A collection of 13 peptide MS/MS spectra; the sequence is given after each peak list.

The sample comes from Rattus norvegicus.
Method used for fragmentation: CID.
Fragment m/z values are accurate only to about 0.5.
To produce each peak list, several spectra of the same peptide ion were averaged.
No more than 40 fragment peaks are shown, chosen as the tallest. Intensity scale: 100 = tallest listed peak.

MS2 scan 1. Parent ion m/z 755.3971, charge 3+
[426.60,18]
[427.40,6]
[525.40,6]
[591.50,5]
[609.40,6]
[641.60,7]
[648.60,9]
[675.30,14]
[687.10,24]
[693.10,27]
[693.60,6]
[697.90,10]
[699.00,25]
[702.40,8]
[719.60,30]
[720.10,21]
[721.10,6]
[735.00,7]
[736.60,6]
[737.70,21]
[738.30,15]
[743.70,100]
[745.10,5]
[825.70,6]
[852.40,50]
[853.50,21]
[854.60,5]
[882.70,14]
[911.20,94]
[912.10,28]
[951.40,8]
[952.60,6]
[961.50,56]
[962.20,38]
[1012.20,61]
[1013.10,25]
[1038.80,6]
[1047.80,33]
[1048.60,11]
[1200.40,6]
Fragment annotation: 525.40 (y4); 852.40 (y7); 951.40 (y8); 825.70 (y14 2+); 882.70 (y15 2+); 911.20 (y16 2+); 961.50 (y17 2+); 641.60 (y17 3+); 1012.20 (y18 2+); 675.30 (y18 3+); 1047.80 (y19 2+); 699.00 (y19 3+); 736.60 (y20 3+); 1200.40 (b12); 738.30 (y6-NH3); 648.60 (b13-H2O 2+); 697.90 (b14-H2O 2+); 853.50 (y7 isotope)
Interpretation: GLATTGNEDILDIVPTEIHQK
Estimated confidence: 99%

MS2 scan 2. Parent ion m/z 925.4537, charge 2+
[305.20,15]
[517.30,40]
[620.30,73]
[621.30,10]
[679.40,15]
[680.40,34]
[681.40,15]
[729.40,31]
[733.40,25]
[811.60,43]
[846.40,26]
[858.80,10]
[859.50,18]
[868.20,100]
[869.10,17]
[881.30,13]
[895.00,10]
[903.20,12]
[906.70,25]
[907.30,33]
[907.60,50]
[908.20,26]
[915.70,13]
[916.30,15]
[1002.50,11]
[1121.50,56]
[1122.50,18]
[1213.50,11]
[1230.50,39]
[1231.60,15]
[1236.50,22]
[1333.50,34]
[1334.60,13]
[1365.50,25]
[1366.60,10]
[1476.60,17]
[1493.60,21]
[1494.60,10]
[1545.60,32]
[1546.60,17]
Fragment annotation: 305.20 (y3); 517.30 (y5); 620.30 (y6); 733.40 (y7); 846.40 (y8); 1121.50 (y10); 1236.50 (y11); 1365.50 (y12); 1493.60 (y13); 811.60 (y14 2+); 868.20 (y15 2+); 729.40 (b6); 1230.50 (b10); 1333.50 (b11); 1545.60 (b13); 1476.60 (y13-NH3); 1213.50 (b10-NH3); 916.30 (precursor-H2O 2+); 621.30 (y6 isotope); 1122.50 (y10 isotope); 1231.60 (b10 isotope); 1334.60 (b11 isotope); 1366.60 (y12 isotope); 1494.60 (y13 isotope); 1546.60 (b13 isotope)
Interpretation: DLKQEDFQLLCPDGTK
Estimated confidence: 99%

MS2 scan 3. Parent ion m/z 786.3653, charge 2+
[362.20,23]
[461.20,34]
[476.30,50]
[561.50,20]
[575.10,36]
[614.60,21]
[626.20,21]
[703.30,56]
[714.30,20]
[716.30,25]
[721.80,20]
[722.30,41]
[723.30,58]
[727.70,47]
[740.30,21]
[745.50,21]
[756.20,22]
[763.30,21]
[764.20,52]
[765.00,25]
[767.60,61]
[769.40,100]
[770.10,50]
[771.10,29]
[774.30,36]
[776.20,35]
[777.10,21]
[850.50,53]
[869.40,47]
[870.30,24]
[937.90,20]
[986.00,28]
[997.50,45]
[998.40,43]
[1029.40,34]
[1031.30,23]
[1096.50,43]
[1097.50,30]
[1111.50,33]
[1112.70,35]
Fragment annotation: 476.30 (y4); 703.30 (y7); 850.50 (y8); 997.50 (y9); 1111.50 (y10); 362.20 (b3); 461.20 (b4); 575.10 (b5); 722.30 (b6); 869.40 (b7); 1096.50 (b10); 870.30 (b7 isotope); 1097.50 (b10 isotope)
Interpretation: C[+39.9949]M[+15.9949]AVNFFGAVEVTK
Estimated confidence: 99%

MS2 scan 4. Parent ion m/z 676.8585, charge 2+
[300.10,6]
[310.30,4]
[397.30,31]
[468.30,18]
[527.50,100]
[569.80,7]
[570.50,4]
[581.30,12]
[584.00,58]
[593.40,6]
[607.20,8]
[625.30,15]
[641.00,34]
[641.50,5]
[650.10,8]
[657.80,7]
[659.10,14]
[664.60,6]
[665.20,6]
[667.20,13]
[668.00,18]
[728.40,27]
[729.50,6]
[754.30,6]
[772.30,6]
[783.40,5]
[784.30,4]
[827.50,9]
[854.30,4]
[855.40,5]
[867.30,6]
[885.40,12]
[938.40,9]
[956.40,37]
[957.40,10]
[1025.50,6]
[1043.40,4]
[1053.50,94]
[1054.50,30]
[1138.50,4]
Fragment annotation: 310.30 (y2); 468.30 (y4); 581.30 (y5); 728.40 (y6); 827.50 (y7); 956.40 (y8); 1053.50 (y9); 527.50 (y9 2+); 584.00 (y10 2+); 641.50 (y11 2+); 300.10 (b3); 625.30 (b6); 772.30 (b7); 885.40 (b8); 1043.40 (b10); 607.20 (b6-H2O); 754.30 (b7-H2O); 867.30 (b8-H2O); 1025.50 (b10-H2O); 397.30 (y3 or b4); 938.40 (b9-H2O or y8-H2O); 668.00 (precursor-H2O 2+); 729.50 (y6 isotope); 957.40 (y8 isotope); 1054.50 (y9 isotope)
Interpretation: ADLPEVFIASYK
Estimated confidence: 99%

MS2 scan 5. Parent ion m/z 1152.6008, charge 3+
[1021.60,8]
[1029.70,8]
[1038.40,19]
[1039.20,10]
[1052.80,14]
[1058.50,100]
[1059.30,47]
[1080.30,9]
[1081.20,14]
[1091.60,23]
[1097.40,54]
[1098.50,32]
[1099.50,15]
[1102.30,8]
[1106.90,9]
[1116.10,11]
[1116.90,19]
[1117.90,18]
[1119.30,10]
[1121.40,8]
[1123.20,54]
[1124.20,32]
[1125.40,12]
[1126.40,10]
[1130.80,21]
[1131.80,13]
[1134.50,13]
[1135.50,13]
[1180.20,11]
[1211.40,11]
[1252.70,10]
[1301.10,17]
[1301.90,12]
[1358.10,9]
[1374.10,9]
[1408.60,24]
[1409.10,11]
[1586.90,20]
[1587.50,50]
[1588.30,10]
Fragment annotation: 1097.40 (y9); 1123.20 (y20 2+); 1301.10 (y23 2+); 1408.60 (y25 2+); 1586.90 (y28 2+); 1058.50 (y28 3+); 1080.30 (b20 2+); 1098.50 (y9 isotope)
Interpretation: ALVPFITIDQIPSTLHALLDSLPSSTDQC[+57.0215]FR
Estimated confidence: 90%

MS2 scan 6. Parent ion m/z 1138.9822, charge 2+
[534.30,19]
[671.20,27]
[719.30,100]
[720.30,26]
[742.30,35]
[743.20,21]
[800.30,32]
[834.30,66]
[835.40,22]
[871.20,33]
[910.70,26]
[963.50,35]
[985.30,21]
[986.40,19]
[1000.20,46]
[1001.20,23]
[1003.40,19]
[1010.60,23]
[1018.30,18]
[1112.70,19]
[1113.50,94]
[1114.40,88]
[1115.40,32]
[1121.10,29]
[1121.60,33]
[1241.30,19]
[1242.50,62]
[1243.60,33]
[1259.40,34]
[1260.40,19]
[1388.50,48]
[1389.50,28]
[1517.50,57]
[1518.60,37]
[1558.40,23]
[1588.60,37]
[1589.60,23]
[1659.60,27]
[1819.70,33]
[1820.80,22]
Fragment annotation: 534.30 (y5); 719.30 (y7); 834.30 (y8); 963.50 (y9); 1259.40 (y12); 1388.50 (y13); 1517.50 (y14); 1588.60 (y15); 1659.60 (y16); 1819.70 (y17); 910.70 (y17 2+); 1010.60 (y19 2+); 1018.30 (b9); 1242.50 (y12-NH3); 671.20 (b6-H2O); 742.30 (b7-H2O); 720.30 (y7 isotope); 835.40 (y8 isotope); 1243.60 (y12-NH3 isotope); 1260.40 (y12 isotope); 1389.50 (y13 isotope); 1518.60 (y14 isotope); 1589.60 (y15 isotope); 1820.80 (y17 isotope)
Interpretation: EQSIC[+57.0215]AAEEQPAEDGQSDANK
Estimated confidence: 99%

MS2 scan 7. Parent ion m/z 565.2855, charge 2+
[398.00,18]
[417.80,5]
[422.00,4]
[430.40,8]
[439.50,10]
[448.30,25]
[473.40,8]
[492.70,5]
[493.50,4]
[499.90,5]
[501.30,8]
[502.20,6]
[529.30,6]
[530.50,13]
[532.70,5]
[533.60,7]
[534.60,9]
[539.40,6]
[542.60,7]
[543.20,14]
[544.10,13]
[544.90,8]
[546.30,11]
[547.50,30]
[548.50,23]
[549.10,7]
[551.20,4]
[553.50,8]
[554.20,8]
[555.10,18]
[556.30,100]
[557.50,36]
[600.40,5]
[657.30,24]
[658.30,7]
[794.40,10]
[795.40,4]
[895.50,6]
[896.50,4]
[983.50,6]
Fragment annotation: 430.40 (y4); 543.20 (y5); 600.40 (y6); 657.30 (y7); 794.40 (y8); 398.00 (y8 2+); 895.50 (y9); 448.30 (y9 2+); 473.40 (b4); 983.50 (b10); 439.50 (y9-H2O 2+); 556.30 (precursor-H2O 2+); 658.30 (y7 isotope); 795.40 (y8 isotope); 896.50 (y9 isotope)
Interpretation: AYTHGGLGPEK
Estimated confidence: 99%

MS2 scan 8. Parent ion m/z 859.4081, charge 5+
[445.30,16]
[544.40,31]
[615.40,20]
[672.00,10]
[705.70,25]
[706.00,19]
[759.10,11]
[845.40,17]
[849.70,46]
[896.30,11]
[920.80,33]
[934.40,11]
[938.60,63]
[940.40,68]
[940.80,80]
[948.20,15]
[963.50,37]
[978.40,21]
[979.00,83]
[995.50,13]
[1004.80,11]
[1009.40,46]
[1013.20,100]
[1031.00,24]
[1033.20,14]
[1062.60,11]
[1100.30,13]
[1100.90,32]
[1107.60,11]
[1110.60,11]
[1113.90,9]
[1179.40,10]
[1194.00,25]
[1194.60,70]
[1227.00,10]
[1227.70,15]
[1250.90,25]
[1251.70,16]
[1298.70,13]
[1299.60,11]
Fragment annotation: 445.30 (y4); 544.40 (y5); 615.40 (y6); 849.70 (y16 2+); 845.40 (y23 3+); 940.40 (y26 3+); 1033.20 (y28 3+); 1100.30 (y30 3+); 995.50 (b8); 1110.60 (b9); 1298.70 (b22 2+); 1194.00 (b31 3+); 1227.00 (b32 3+); 1250.90 (b33 3+); 978.40 (b8-NH3)
Interpretation: FLPC[+57.0215]NSYIDSYDPSTGEVYC[+57.0215]KVPNSGKEEIEVAVQAAR
Estimated confidence: 90%

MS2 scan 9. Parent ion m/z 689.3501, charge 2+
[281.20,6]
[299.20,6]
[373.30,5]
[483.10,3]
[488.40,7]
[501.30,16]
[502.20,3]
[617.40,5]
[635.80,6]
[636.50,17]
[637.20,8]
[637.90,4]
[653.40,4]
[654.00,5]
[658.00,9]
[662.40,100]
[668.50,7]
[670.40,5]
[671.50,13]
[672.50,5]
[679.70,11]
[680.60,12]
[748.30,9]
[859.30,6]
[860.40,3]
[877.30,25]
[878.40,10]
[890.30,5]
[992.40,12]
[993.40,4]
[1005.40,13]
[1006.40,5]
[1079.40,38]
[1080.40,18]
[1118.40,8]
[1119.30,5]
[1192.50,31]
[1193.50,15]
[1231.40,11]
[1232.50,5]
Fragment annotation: 373.30 (y3); 488.40 (y4); 617.40 (y5); 748.30 (y6); 877.30 (y7); 992.40 (y8); 1079.40 (y9); 1192.50 (y10); 299.20 (b3); 501.30 (b5); 890.30 (b8); 1005.40 (b9); 1118.40 (b10); 1231.40 (b11); 859.30 (y7-H2O); 281.20 (b3-H2O); 483.10 (b5-H2O); 680.60 (precursor-H2O 2+); 502.20 (b5 isotope); 878.40 (y7 isotope); 993.40 (y8 isotope); 1006.40 (b9 isotope); 1080.40 (y9 isotope); 1119.30 (b10 isotope); 1193.50 (y10 isotope); 1232.50 (b11 isotope)
Interpretation: GKISDEMEDIIK
Estimated confidence: 99%

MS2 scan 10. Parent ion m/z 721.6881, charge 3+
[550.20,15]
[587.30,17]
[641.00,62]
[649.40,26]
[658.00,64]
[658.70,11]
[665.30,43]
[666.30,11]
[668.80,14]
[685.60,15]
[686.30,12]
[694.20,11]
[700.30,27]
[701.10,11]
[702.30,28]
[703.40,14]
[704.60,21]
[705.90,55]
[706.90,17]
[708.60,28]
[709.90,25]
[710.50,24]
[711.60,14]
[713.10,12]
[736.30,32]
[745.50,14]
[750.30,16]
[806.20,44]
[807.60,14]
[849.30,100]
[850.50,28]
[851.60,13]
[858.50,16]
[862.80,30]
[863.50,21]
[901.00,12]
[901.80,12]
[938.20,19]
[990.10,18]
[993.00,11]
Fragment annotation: 550.20 (y4); 665.30 (y5); 736.30 (y6); 849.30 (y7); 709.90 (y12 2+); 641.00 (y16 3+); 858.50 (b7); 658.00 (b11 2+); 807.60 (b14 2+); 666.30 (y5 isotope)
Interpretation: DQKPLYLENNVLADC[+57.0215]NTR
Estimated confidence: 90%

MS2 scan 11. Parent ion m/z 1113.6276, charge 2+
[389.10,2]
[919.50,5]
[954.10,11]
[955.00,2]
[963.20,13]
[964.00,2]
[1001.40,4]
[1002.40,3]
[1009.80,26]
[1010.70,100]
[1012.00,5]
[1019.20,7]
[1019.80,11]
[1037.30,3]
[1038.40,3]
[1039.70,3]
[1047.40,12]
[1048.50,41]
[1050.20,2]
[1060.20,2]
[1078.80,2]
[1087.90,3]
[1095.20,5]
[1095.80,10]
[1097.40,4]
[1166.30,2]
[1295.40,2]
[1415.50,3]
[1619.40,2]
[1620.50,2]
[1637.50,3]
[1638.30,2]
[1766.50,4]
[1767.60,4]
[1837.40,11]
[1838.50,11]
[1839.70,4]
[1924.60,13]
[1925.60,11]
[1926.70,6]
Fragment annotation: 1060.20 (y10); 1415.50 (y13); 1037.30 (b10); 1166.30 (b11); 1295.40 (b12); 1637.50 (b15); 1766.50 (b16); 1924.60 (b18); 1019.20 (b10-H2O); 1638.30 (b15 isotope); 1767.60 (b16 isotope); 1925.60 (b18 isotope)
Interpretation: DVALVLTVLLEEQTLEASLGL
Estimated confidence: 90%

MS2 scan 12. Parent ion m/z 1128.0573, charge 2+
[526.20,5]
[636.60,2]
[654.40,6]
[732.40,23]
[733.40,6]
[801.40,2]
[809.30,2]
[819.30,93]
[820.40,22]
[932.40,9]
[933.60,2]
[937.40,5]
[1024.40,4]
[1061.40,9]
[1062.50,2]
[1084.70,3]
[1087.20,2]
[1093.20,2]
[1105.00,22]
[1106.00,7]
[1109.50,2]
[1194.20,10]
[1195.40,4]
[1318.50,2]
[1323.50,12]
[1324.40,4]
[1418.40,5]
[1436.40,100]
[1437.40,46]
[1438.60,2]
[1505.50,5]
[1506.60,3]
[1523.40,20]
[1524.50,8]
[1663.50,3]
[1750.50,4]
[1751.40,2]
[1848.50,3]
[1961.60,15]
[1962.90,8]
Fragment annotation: 732.40 (y6); 819.30 (y7); 932.40 (y8); 1024.40 (b8); 1323.50 (b11); 1436.40 (b12); 1523.40 (b13); 801.40 (y7-H2O); 1418.40 (b12-H2O); 1505.50 (b13-H2O); 733.40 (y6 isotope); 820.40 (y7 isotope); 933.60 (y8 isotope); 1324.40 (b11 isotope); 1437.40 (b12 isotope); 1524.50 (b13 isotope)
Interpretation: AWNSC[+57.0215]MHHVISLSLAHVHR
Estimated confidence: 90%

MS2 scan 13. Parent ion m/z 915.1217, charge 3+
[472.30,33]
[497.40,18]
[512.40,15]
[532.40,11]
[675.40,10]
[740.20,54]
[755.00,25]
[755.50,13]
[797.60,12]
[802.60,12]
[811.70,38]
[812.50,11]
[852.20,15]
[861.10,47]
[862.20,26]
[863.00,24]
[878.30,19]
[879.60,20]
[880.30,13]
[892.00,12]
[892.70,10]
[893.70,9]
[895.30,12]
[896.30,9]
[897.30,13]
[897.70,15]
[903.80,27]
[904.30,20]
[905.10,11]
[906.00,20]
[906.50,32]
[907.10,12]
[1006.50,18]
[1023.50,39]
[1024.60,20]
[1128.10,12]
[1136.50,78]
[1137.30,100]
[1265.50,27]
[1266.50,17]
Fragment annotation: 1023.50 (y10); 512.40 (y10 2+); 675.40 (y13 2+); 740.20 (y14 2+); 797.60 (y15 2+); 1136.50 (y21 2+); 472.30 (b4); 1265.50 (b11); 755.00 (b13 2+); 811.70 (b14 2+); 861.10 (b15 2+); 1006.50 (y10-NH3); 1024.60 (y10 isotope); 1266.50 (b11 isotope)
Interpretation: AREDHQGENLDENLVPVAAAEGRPR
Estimated confidence: 90%